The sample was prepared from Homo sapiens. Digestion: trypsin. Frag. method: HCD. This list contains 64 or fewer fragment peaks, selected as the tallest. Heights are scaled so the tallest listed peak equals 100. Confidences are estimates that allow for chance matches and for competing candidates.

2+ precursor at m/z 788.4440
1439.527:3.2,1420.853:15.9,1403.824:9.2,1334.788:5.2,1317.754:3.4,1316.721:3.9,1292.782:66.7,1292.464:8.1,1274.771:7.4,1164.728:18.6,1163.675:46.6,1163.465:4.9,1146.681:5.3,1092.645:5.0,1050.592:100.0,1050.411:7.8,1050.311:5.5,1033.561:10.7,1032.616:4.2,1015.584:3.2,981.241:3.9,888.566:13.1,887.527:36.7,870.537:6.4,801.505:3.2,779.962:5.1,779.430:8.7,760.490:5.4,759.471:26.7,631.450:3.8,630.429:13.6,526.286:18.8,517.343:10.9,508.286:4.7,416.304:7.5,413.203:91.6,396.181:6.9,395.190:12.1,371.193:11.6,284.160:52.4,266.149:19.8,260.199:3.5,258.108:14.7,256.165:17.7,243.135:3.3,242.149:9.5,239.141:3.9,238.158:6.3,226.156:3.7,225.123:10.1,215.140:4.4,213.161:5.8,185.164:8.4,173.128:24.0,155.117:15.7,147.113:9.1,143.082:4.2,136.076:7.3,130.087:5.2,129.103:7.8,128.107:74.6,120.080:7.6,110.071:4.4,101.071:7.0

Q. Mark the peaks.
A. y8 (1050.592), b3 (413.203), a1 (128.107), b2 (284.160), y9 (1163.675), y7 (887.527), y6 (759.471), b2-H2O (266.149), b4 (526.286), a2 (256.165), int. QE (258.108), y5 (630.429), b3-H2O (395.190), int. QEI (371.193), y4 (517.343), y8-NH3 (1033.561), int. EI-H2O (225.123), y1 (147.113), parent-H2O²⁺ (779.430), y1-H2O (129.103), imm Y (136.076), imm Q (101.071), y1-NH3 (130.087), int. LT (215.140), y2 (260.199), int. EI (243.135)

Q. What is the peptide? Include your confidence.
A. [Acetyl]-LQEIYQELTRLK
Estimated confidence: 99%